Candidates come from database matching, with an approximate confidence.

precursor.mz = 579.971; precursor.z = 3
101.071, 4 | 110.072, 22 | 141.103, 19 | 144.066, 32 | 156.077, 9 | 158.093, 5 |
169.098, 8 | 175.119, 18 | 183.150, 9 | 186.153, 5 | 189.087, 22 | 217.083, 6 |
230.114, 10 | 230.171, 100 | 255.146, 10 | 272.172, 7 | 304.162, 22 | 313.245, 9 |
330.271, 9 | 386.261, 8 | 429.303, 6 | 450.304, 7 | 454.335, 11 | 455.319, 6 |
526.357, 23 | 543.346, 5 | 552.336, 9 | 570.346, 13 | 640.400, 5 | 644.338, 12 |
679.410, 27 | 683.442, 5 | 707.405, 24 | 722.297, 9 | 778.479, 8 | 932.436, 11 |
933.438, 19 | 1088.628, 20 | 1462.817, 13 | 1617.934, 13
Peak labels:
- 175.12: y1
- 304.16: y2
- 722.30: y6
- 932.44: y8
- 455.32: b2
- 570.35: b3
- 707.41: b4
- 158.09: y1-NH3
- 552.34: b3-H2O
- 330.27: a1
- 679.41: a4
- 110.07: H immonium
- 230.17: intact tag
Possible identities:
  K[TMT6plex]PDHVPISSEDER (confidence 70%)
  [TMT6plex]-KPDHVPISSEDER (confidence 25%)
Same sequence; the site is what is uncertain.
Organism: Homo sapiens

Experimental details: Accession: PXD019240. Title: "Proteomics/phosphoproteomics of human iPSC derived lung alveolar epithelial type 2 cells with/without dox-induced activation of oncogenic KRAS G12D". The biological material was derived from Homo sapiens. Recorded for this sample: strain: iPSC line with NKX2-1 GFP and SFTPC tdTomato reporters; material: iPSC-derived alveolar epithelial type 2 cells; genotype: doxycycline-inducible KRAS G12D in AAVS1; extract: whole proteome; tmt mix: doxycycline vs vehicle. Proteolysis: trypsin. The measurements were made on Q Exactive HF-X. Fragment peaks have been charge-reduced to 1+ wherever their charge could be determined.